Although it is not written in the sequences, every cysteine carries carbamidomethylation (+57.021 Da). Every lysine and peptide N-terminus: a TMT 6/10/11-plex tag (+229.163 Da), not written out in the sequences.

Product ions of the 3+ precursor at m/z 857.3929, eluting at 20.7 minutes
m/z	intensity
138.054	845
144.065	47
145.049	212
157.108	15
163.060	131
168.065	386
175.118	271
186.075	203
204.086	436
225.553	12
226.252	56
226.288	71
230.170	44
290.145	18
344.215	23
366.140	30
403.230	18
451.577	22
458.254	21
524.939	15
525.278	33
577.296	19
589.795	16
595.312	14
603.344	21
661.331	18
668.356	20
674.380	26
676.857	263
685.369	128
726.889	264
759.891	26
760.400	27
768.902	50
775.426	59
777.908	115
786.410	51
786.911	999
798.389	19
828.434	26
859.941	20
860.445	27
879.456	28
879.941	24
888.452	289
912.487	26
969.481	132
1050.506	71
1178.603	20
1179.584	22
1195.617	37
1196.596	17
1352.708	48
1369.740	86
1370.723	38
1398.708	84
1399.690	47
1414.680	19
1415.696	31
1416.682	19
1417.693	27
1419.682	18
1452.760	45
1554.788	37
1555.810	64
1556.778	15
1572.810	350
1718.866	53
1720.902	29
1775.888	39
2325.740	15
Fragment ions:
138.054: HexNAc fragment
144.065: HexNAc fragment
157.108: y1-H2O+
168.065: HexNAc-2H2O
175.118: y1+
186.075: HexNAc-H2O
204.086: HexNAc
230.170: tag ion
290.145: y2+
344.215: b1+
366.140: HexHexNAc
403.230: y3+
458.254: b2+
524.939: Y1+++
577.296: b3-H2O+
595.312: b3+
603.344: y5+
674.380: y6+
685.369: Y0++
775.426: y7+
786.911: Y1++
859.941: Y1+Fuc++
860.445: Y1+Fuc++ iso1
888.452: Y2++
912.487: y8+
969.481: Y3++
1050.506: Y4++
1178.603: b9-NH3+
1195.617: b9+
1369.740: Y0+
1572.810: Y1+
1718.866: Y1+Fuc+
1775.888: Y2+
Peptide: NN[Glycan:HexNAc2Hex4Fuc1]HTASILDR - fairly high, 90%
PTMs: an N-glycan of composition HexNAc2Hex4Fuc1 on N2
Monoisotopic mass: 2569.1592 Da
Precursor mass error: -0.9 ppm
Source protein: CD63 antigen (CD63, P08962)
Taxon: Homo sapiens
Precursor neutral mass: 2569.157 Da
Order not fixed by the main ion series: S6-I7

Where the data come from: In terms of species, the sample is from Homo sapiens. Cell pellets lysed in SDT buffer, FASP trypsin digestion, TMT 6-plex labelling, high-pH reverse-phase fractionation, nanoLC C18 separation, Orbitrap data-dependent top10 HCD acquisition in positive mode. Sample details: strain: SaOS-2; material: osteosarcoma cells; tmt mix: MST4 overexpression and empty vector control, three replicates each. Digestion protease: trypsin. Precursors were fragmented using HCD; instrument: Orbitrap Fusion.